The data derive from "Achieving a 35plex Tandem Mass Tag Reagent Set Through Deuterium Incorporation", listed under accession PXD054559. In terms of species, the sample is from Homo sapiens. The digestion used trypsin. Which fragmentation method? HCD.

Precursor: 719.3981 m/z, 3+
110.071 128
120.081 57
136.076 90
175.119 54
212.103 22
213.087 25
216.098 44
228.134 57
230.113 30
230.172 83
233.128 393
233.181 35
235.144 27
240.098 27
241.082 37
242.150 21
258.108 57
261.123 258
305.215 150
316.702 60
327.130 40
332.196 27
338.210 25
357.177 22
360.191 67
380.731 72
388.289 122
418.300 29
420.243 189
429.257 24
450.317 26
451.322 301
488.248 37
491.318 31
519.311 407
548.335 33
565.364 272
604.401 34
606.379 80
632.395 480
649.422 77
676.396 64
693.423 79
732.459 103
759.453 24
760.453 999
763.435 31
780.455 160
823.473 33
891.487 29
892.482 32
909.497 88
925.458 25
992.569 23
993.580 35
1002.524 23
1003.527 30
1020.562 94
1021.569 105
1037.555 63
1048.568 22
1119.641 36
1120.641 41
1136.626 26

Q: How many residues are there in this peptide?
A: Peptide length = 13 residues.

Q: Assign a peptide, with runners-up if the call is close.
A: (+304.21)-DVLQPYVQESQNK(+304.21)
Match confidence: 99%

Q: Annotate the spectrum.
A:
451.322 → y1
565.364 → y2
693.423 → y3
780.455 → y4
909.497 → y5
1037.555 → y6
1136.626 → y7
420.243 → b1
519.311 → b2
632.395 → b3
760.453 → b4
1020.562 → b6
1119.641 → b7
548.335 → y2-17
676.396 → y3-17
763.435 → y4-17
891.487 → y5-18
491.318 → a2
604.401 → a3
732.459 → a4
992.569 → a6
216.098 → internal-SQ
228.134 → internal-VQ
230.113 → internal-QE-28
233.128 → internal-PY-28
240.098 → internal-QE-18
242.150 → internal-LQ
258.108 → internal-QE
261.123 → internal-PY
357.177 → internal-VQE
360.191 → internal-PYV
488.248 → internal-QPYV
136.076 → Imm-Y
305.215 → intact tag
1021.569 → b6 iso1
1120.641 → b7 iso1

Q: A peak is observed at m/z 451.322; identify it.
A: The signal at m/z 451.322 is annotated y1: the last residue (K), charge 1+.

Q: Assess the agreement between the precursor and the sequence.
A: Calculation gives m/z 719.3996, hence an error of -2.1 ppm.

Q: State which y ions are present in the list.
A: y1, y2, y3, y4, y5, y6 and y7.